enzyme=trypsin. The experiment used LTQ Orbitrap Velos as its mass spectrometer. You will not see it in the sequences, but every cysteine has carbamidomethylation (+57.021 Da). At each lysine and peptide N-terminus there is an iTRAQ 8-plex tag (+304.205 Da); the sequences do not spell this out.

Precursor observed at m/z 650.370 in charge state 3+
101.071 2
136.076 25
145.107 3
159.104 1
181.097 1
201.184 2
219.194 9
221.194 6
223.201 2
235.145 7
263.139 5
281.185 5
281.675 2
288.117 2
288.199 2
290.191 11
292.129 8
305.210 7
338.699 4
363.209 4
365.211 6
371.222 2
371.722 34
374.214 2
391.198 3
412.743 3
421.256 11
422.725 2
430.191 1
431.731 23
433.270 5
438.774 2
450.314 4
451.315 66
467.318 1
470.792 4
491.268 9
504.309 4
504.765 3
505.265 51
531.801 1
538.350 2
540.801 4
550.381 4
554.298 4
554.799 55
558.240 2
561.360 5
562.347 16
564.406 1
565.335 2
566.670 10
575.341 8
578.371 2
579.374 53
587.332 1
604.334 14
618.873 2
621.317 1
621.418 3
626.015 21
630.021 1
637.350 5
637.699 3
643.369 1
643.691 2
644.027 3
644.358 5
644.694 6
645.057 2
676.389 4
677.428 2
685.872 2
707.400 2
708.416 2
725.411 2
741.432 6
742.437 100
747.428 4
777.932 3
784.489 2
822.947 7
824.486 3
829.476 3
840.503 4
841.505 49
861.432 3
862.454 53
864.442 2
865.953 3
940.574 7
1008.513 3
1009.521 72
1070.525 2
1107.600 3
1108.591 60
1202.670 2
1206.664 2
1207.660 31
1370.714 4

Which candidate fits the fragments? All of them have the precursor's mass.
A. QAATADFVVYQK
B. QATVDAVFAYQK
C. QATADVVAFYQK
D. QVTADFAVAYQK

Best fit: A
The matched b and y ions number 21 for A, 9 for B, 11 for C and 8 for D.

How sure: high, 99%
What each peak is: y3 = 742.437; b7 = 1009.521; y1 = 451.315; b8 = 1108.591; b6 = 862.454; y2 = 579.374; y4 = 841.505; y3^2 = 371.722; b9 = 1207.660; immonium Y = 136.076; y2-NH3 = 562.347; y4^2 = 421.256; y2^2 = 290.191; YQ internal = 292.129; b3 = 575.341; whole tag = 305.210; y5 = 940.574; VY-CO internal = 235.145; precursor-NH3^3 = 644.694; b1 = 433.270; y2-H2O = 561.360; precursor-H2O^3 = 644.358; VY internal = 263.139; y8^2 = 637.350; b5 = 747.428; b4 = 676.389; b10 = 1370.714; y3-NH3^2 = 363.209; y5^2 = 470.792; b2 = 504.309; VYQ internal = 391.198; y4-NH3 = 824.486; y4-NH3^2 = 412.743; y3-NH3 = 725.411; immonium Q = 101.071; TAD internal = 288.117; y7 = 1202.670; y2-NH3^2 = 281.675